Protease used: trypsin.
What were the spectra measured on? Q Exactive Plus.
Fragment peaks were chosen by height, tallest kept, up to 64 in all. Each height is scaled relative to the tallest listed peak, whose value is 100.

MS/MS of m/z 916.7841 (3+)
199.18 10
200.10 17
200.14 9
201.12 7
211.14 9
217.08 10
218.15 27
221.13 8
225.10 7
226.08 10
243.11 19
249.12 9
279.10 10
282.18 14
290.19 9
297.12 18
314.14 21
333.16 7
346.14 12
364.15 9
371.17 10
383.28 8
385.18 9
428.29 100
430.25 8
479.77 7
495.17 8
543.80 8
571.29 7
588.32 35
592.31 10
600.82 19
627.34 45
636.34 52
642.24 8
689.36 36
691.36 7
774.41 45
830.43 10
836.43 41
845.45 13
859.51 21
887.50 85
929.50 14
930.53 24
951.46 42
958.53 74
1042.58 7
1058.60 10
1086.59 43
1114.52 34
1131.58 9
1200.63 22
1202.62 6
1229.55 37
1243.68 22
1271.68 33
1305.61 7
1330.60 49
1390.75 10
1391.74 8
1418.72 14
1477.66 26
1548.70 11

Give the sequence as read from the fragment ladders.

The neutral mass of the precursor (m/z 916.7841, 3+) is 2747.330 Da.

y-ion ladder, read starting at the C-terminus, from H2O plus a proton (19.018):
y2 218.15: +199.13 = maybe A + K; order not shown
y4 428.29: +210.14 = maybe L/I + P; order not shown
y5 588.32: +160.03 = C(+57.02)
y6 689.36: +101.04 = T
y7 836.43: +147.07 = F
y8 951.46: +115.03 = D
y9 1114.52: +163.06 = Y
y10 1229.55: +115.03 = D
y11 1330.60: +101.05 = T
y12 1477.66: +147.06 = F
y13 1548.70: +71.04 = A
MH+ exceeds the last y ion by 1199.64, corresponding to an unread stretch

b series from the N-terminal end, starting value H+ (1.007):
b 383.28: +382.27 = an unread stretch
b 627.34: +244.06 = maybe D + E; order not shown
b 774.41: +147.07 = F
b 887.50: +113.09 = L/I
b 958.53: +71.03 = A
b 1086.59: +128.06 = Q
b 1200.63: +114.04 = N
b 1271.68: +71.05 = A

From these steps alone: {382.27}{244.06}FLAQNAFTDYDFTC(cam){210.14}{199.13}. Mass does not tell L from I, so L stands for either.

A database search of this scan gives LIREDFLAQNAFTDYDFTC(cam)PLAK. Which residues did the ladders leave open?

The gap of 382.27 is LIR, calculated 382.269.
The gap of 244.06 is ED, calculated 244.070.
The gap of 210.14 is PL, calculated 210.137.
The gap of 199.13 is AK, calculated 199.132.
Whole peptide: calculated 2747.327 Da, measured 2747.330.

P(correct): 0.99
Annotated peaks: 199.18 -> a2, 200.10 -> int. AQ, 200.14 -> y2-H2O, 201.12 -> y2-NH3, 211.14 -> int. PL, 217.08 -> int. TD, 218.15 -> y2, 221.13 -> int. FT-CO, 243.11 -> int. QN, 249.12 -> int. FT, 279.10 -> int. DY, 282.18 -> int. PLA, 314.14 -> int. AQN, 333.16 -> int. NAF, 346.14 -> int. FTD-H2O, 364.15 -> int. FTD, 371.17 -> int. C(cam)PL, 383.28 -> b3, 385.18 -> int. AQNA, 428.29 -> y4, 479.77 -> b8^2+, 495.17 -> int. TDYD, 543.80 -> b9^2+, 571.29 -> y5-NH3, 588.32 -> y5, 592.31 -> b10-NH3^2+, 600.82 -> b10^2+, 627.34 -> b5, 636.34 -> b11^2+, 689.36 -> y6, 774.41 -> b6, 836.43 -> y7, 859.51 -> a7, 887.50 -> b7, 951.46 -> y8, 958.53 -> b8, 1058.60 -> a9, 1086.59 -> b9, 1114.52 -> y9, 1200.63 -> b10, 1229.55 -> y10, 1243.68 -> a11, 1271.68 -> b11, 1330.60 -> y11, 1477.66 -> y12, 1548.70 -> y13